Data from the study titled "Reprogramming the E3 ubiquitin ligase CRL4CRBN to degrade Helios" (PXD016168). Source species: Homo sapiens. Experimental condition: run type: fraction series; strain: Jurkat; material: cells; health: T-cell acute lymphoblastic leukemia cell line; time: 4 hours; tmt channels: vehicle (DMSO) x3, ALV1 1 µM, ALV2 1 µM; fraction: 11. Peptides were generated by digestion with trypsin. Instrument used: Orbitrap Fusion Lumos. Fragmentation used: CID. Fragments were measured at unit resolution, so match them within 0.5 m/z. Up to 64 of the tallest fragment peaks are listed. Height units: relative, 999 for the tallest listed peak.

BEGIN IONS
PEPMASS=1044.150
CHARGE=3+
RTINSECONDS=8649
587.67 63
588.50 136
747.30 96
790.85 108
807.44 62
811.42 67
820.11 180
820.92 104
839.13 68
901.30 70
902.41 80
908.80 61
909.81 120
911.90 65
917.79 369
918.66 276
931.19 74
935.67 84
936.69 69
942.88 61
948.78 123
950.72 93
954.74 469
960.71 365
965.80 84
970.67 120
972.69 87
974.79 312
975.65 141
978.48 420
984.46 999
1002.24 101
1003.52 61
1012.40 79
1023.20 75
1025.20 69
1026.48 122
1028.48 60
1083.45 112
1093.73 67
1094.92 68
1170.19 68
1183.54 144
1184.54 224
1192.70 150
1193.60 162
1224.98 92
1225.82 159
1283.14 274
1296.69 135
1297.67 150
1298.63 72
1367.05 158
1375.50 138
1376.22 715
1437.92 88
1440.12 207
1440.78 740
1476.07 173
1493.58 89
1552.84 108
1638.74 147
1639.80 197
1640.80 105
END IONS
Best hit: [TMT6plex]-AVYDEQGTVDEDSPVLTQDRDWEAY, 99%
Modifications: a TMT 6/10/11-plex tag on the N-terminus
Elemental formula: C133[13C]4H201N32[15N]O51
Monoisotopic mass: 3129.4254 Da
Matched intensity: 27%
Bond coverage: 13 of 24
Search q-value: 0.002
Protein's organism: Homo sapiens
Neutral mass: 3129.428 Da
What each peak is: 747.30 -> y12^2, 790.85 -> y13^2, 807.44 -> b5, 820.11 -> b13^2, 917.79 -> b15^2, 935.67 -> b6, 954.74 -> y7, 965.80 -> b16-18^2, 974.79 -> b16^2, 1025.20 -> b17^2, 1093.73 -> b8, 1183.54 -> y9, 1192.70 -> b9, 1224.98 -> b20^2, 1296.69 -> y10, 1375.50 -> b22^2, 1440.12 -> b23^2, 1638.74 -> b13